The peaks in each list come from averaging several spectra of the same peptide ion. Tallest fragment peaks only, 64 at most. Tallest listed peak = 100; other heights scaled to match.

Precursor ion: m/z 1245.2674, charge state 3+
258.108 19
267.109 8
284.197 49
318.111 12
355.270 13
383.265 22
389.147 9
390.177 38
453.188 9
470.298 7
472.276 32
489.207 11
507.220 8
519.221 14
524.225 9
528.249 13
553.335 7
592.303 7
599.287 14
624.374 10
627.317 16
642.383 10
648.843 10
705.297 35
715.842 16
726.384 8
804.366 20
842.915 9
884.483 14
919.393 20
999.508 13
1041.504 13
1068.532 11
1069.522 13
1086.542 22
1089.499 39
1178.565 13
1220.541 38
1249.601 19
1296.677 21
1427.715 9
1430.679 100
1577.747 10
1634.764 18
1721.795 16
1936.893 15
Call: LAVVSTANQDSPLMGEAISGASGFPIMGLDVWEHAY, 0.99
PTMs: none
Chemical formula: C166H253N41O53S2
Theoretical neutral mass: 3732.7804 Da
Bonds covered: 21 of 35
Protein match: Superoxide dismutase [Mn] (sodA, P00448)
Protein's organism: Escherichia coli
Marked peaks:
258.108 19 GEA internal
267.109 8 EH internal
284.197 49 b3
318.111 12 MGE internal
355.270 13 a4
383.265 22 b4
389.147 9 MGEA internal
390.177 38 y3
453.188 9 WEH internal
470.298 7 b5
472.276 32 ?
489.207 11 ?
507.220 8 ?
519.221 14 y4
524.225 9 WEHA internal
528.249 13 PLMGE internal
553.335 7 b6-18
592.303 7 ?
599.287 14 PLMGEA internal
624.374 10 b7-18
627.317 16 PIMGLD internal
642.383 10 b7
648.843 10 ?
705.297 35 y5
715.842 16 y12(2+)
726.384 8 ?
804.366 20 y6
842.915 9 ?
884.483 14 b9
919.393 20 y7
999.508 13 b10
1041.504 13 ?
1068.532 11 b11-18
1069.522 13 b11-17
1086.542 22 b11
1089.499 39 y9
1178.565 13 ?
1220.541 38 y10
1249.601 19 ?
1296.677 21 b13
1427.715 9 b14
1430.679 100 y12
1577.747 10 y13
1634.764 18 y14
1721.795 16 y15
1936.893 15 y18

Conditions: Sample source (organism): Escherichia coli. Dissociation method: HCD.